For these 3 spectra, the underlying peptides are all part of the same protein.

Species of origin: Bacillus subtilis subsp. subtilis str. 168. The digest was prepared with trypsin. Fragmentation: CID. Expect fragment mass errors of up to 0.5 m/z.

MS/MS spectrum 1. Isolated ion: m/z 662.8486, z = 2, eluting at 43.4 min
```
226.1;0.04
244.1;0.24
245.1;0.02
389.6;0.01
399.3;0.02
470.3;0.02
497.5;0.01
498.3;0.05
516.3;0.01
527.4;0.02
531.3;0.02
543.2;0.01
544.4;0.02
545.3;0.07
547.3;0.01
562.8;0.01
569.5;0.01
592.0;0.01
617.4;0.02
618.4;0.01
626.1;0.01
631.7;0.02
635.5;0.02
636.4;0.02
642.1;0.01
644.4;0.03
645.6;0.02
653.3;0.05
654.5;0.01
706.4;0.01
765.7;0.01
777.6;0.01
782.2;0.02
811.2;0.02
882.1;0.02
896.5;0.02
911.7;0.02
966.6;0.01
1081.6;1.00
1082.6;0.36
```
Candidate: SLLDSRFFDPK
Confidence: 99%
Other candidates: none found
Assignments:
| m/z | ion |
|---|---|
| 244.1 | y2 |
| 653.3 | y5 |
| 896.5 | y7 |
| 1081.6 | b9 |
| 226.1 | y2-H2O |
| 498.3 | b5-H2O |
| 644.4 | a6 |
| 1082.6 | b9 isotope |

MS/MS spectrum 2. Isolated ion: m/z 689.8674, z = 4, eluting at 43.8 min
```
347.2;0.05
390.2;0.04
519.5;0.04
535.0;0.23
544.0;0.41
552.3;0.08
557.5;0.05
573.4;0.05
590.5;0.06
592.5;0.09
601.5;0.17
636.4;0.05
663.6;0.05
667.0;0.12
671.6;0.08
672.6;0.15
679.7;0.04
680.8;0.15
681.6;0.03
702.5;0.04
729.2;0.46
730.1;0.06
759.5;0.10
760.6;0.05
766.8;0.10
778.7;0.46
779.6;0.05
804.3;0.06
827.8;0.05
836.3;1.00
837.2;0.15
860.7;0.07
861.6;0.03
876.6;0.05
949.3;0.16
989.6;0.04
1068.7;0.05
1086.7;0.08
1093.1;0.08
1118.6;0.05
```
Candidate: NRLFNQRLAETLVDPETGEILAEK
Confidence: 99%
Other candidates: none found
Assignments:
| m/z | ion |
|---|---|
| 347.2 | y3 |
| 573.4 | y5 |
| 702.5 | y6 |
| 759.5 | y7 |
| 860.7 | y8 |
| 989.6 | y9 |
| 1086.7 | y10 |
| 544.0 | y10^2 |
| 601.5 | y11^2 |
| 557.5 | b9^2 |
| 672.6 | b11^2 |
| 729.2 | b12^2 |
| 778.7 | b13^2 |
| 836.3 | b14^2 |
| 949.3 | b16^2 |
| 667.0 | b17^3 |
| 766.8 | b20^3 |
| 1068.7 | y10-H2O |
| 760.6 | y7 isotope |
| 861.6 | y8 isotope |

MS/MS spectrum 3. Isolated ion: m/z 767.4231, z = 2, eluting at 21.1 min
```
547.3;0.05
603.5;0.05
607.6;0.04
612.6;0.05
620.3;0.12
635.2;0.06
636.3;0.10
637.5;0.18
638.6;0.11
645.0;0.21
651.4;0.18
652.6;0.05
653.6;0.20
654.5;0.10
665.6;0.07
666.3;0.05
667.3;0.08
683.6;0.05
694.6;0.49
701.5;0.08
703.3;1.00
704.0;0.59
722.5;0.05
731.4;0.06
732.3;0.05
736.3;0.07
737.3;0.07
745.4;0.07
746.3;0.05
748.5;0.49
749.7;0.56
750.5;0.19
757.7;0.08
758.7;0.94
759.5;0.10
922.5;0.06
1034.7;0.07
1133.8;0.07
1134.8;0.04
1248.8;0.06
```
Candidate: ERDVTYSAPLRVK
Confidence: 98%
Other candidates: none found
Assignments:
| m/z | ion |
|---|---|
| 612.6 | y5 |
| 683.6 | y6 |
| 1034.7 | y9 |
| 1133.8 | y10 |
| 1248.8 | y11 |
| 703.3 | y12^2 |
| 922.5 | b8 |
| 645.0 | b11^2 |
| 694.6 | b12^2 |
| 666.3 | y6-NH3 |
| 736.3 | a6 |
| 758.7 | precursor-H2O^2 |
| 1134.8 | y10 isotope |

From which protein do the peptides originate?
DNA-directed RNA polymerase subunit beta (rpoB, P37870).

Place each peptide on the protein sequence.
ERDVTYSAPLRVK (83-95), SLLDSRFFDPK (253-263), NRLFNQRLAETLVDPETGEILAEK (283-306).

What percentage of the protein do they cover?
They cover 48 of 1193 residues (4%).